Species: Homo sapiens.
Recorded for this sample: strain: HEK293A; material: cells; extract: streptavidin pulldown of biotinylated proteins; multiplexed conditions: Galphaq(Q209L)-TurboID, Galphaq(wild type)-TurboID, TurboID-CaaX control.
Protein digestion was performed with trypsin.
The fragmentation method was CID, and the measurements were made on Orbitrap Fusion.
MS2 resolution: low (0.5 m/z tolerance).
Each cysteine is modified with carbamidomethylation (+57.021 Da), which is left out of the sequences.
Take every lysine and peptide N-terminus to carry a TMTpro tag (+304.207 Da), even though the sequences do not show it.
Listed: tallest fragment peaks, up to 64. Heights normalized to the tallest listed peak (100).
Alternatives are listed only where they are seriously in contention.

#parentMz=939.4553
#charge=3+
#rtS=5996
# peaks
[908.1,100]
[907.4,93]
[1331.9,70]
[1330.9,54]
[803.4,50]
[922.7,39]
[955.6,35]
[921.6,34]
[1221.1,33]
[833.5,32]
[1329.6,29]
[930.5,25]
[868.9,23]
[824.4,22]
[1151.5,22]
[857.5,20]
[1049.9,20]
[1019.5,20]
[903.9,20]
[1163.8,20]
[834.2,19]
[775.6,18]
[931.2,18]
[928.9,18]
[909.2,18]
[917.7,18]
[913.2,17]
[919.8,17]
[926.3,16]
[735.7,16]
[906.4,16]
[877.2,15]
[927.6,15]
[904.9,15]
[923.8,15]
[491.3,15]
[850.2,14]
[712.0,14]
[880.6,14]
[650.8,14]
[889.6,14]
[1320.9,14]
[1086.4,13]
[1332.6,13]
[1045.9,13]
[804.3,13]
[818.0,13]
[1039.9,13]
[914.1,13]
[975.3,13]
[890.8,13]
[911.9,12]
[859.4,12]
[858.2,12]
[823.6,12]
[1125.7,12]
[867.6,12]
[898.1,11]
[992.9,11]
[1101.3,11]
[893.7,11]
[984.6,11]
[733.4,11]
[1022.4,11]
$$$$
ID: WLEKQEQDEDGTEEDNSR
Chance of being right: 99%
Chemical formula: C105[13C]14H184N28[15N]4O46
Calculated monoisotopic mass: 2815.3394 Da
Matched intensity: 23%
Backbone bonds with an ion: 7 of 17
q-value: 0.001
Measured neutral mass: 2815.344 Da
Order not shown by the fragments: W1-E3, K4-E6, Q7-D8, T12-D15, N16-R18
Matched peaks: 491.3: y4 or b1; 712.0: b6(2+); 733.4: b3; 833.5: b8(2+); 850.2: y7; 898.1: b9(2+); 907.4: y8; 955.6: b10(2+); 1022.4: y9; 1151.5: y10; 1163.8: y17(2+) or b14(2+); 1221.1: b15(2+)